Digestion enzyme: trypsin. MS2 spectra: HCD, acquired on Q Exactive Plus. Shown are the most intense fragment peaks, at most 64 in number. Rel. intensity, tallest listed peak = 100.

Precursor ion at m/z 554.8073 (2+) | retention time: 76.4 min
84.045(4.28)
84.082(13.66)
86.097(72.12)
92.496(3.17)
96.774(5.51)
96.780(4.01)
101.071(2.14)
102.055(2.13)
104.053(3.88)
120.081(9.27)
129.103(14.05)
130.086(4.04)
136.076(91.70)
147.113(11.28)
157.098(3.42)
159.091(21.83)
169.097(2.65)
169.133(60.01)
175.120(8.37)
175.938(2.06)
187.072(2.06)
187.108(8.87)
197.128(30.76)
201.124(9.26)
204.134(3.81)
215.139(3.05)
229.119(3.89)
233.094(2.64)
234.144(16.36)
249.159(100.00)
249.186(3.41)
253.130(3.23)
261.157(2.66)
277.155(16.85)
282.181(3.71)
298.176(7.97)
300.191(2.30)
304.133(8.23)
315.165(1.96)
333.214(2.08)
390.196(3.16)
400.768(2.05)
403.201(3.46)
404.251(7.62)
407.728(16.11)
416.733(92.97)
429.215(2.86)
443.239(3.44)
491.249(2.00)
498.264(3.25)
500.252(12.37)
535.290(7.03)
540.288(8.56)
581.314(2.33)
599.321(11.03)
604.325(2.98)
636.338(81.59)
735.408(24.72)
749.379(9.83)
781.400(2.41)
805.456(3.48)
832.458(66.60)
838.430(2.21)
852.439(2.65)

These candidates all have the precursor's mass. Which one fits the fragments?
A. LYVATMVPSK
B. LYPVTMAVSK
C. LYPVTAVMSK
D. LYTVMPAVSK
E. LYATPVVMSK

Select B (LYPVTMAVSK).

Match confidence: very high, 99%
Marked peaks: 84.082 = K-NH3 immonium; 86.097 = L/I immonium; 104.053 = M immonium; 129.103 = y1-H2O; 130.086 = y1-NH3; 136.076 = Y immonium; 147.113 = y1; 169.097 = int. VS-H2O; 169.133 = int. PV-CO; 187.108 = int. VS; 197.128 = int. PV; 201.124 = int. VT; 233.094 = int. TM; 234.144 = y2; 249.159 = a2; 277.155 = b2; 298.176 = int. PVT; 304.133 = int. TMA; 333.214 = y3; 403.201 = int. VTMA; 404.251 = y4; 407.728 = y8-H2O++; 416.733 = y8++; 429.215 = int. PVTM; 498.264 = y9++; 500.252 = int. PVTMA; 535.290 = y5; 599.321 = int. PVTMAV; 636.338 = y6; 735.408 = y7; 832.458 = y8